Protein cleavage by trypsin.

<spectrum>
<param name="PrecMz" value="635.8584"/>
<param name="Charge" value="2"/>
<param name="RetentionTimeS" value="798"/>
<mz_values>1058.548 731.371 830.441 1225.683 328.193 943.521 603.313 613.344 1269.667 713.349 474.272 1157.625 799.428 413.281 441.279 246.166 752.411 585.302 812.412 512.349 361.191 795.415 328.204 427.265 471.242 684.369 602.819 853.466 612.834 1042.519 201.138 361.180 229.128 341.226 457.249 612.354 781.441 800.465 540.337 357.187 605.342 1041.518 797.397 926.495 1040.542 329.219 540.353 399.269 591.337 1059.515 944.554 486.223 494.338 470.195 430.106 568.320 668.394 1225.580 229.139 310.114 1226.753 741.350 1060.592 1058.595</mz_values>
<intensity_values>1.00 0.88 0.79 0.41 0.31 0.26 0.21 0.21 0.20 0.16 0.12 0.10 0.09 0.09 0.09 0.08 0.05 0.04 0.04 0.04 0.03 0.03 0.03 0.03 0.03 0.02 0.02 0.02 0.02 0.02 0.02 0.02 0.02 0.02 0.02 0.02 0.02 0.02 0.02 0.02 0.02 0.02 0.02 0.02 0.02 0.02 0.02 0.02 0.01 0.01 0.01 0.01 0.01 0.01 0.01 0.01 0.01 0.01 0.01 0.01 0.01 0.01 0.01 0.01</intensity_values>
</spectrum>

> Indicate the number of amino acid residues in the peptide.
The peptide is 11 residues long.

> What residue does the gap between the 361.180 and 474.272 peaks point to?
The residue matching the gap of 113.092 is leucine or isoleucine (L/I), residue mass 113.084.

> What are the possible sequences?
IVDLVQELDAR (almost certain)

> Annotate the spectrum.
229.128 y2-NH3; 328.193 b3; 357.187 y6-H2O++; 361.180 y3; 413.281 a4; 441.279 b4; 457.249 y4-NH3; 474.272 y4; 486.223 internal QELD; 512.349 a5; 540.337 b5; 585.302 y5-H2O; 603.313 y5; 668.394 b6; 713.349 y6-H2O; 731.371 y6; 812.412 y7-H2O; 830.441 y7; 926.495 y8-NH3; 943.521 y8; 1040.542 y9-H2O; 1041.518 y9-NH3; 1042.519 y9-NH3 13C; 1058.548 y9; 1157.625 y10

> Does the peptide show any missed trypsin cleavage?
Missed sites: 0.

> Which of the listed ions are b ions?
b3, b4, b5 and b6.

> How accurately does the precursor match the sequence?
The calculated value is m/z 635.8537, and the resulting error is +7.4 ppm.

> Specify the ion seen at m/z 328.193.
The annotation at m/z 328.193 is b3, which stands for the first 3 residues (IVD), charge 1+.